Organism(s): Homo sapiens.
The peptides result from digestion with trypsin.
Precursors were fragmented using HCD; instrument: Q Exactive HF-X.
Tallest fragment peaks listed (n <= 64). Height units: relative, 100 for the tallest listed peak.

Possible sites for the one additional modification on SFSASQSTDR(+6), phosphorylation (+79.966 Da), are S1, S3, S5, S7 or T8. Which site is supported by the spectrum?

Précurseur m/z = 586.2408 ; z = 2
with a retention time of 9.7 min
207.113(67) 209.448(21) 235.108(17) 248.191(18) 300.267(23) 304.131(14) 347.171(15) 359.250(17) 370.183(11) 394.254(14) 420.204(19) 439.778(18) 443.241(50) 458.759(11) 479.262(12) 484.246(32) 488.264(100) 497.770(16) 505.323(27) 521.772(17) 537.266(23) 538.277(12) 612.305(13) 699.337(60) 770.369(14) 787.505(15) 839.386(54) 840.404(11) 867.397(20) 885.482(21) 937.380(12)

site: S3 | peptide: SFS(ph)ASQSTDR(+6). Compatible with b2 at 235.108 and y8 at 937.380: S3. Not compatible: S1. On the basis of y6 at 699.337 and y7 at 770.369, the site that fits is S3, not S5. y4 at 484.246, y6 at 699.337 and y7 at 770.369 can be explained by S3 but not by S7.

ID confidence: 99%
Peaks accounted for:
ion	m/z
a2	207.113
b2	235.108
b3-H3PO4	304.131
y8-H3PO4 2+	420.204
y4	484.246
y5	612.305
y6	699.337
y7	770.369
y8	937.380